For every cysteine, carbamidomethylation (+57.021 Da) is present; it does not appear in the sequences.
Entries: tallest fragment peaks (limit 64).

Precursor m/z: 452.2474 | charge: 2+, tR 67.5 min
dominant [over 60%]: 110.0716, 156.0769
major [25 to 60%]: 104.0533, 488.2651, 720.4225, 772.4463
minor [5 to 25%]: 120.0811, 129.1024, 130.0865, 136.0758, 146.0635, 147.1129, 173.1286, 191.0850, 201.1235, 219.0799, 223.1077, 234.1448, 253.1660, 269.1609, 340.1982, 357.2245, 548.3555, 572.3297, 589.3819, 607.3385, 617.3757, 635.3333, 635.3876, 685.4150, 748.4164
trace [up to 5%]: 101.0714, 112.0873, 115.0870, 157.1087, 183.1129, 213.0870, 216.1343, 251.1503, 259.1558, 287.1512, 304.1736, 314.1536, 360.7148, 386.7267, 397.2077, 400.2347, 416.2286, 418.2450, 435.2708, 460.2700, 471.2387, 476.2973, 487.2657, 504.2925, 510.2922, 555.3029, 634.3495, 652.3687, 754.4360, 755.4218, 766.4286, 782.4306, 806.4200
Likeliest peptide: MSIRFLH
Match probability: 99%
PTMs: none
Formula: C41H66N12O9S
Precursor error: +0.7 ppm
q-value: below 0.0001
Source protein: Calcineurin B homologous protein 1 (Chp1, P61022)
Position in protein: 189-195
Residues the ladder does not order: none
Labelled peaks:
m/z 104.0533: immonium M
m/z 110.0716: immonium H
m/z 112.0873: immonium R-NH3
m/z 120.0811: immonium F
m/z 156.0769: y1
m/z 173.1286: int(SI-CO)
m/z 183.1129: int(SI-H2O)
m/z 191.0850: a2
m/z 201.1235: int(SI)
m/z 219.0799: b2
m/z 251.1503: y2-H2O
m/z 269.1609: y2
m/z 314.1536: b3-H2O
m/z 357.2245: int(SIR)
m/z 386.7267: y6^2+
m/z 416.2286: y3
m/z 460.2700: a4
m/z 471.2387: b4-NH3
m/z 488.2651: b4
m/z 504.2925: int(SIRF)
m/z 555.3029: y4-NH3
m/z 572.3297: y4
m/z 607.3385: a5
m/z 635.3333: b5
m/z 685.4150: y5
m/z 720.4225: a6
m/z 748.4164: b6
m/z 754.4360: y6-H2O
m/z 755.4218: y6-NH3
m/z 772.4463: y6

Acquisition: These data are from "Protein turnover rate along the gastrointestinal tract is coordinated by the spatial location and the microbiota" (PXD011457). The biological material was derived from Mus musculus. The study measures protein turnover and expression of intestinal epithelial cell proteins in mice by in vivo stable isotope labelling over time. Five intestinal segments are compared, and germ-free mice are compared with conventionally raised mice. Experimental condition: fraction: SAX fraction pH 11. Cleaved with trypsin. Precursors were fragmented using HCD.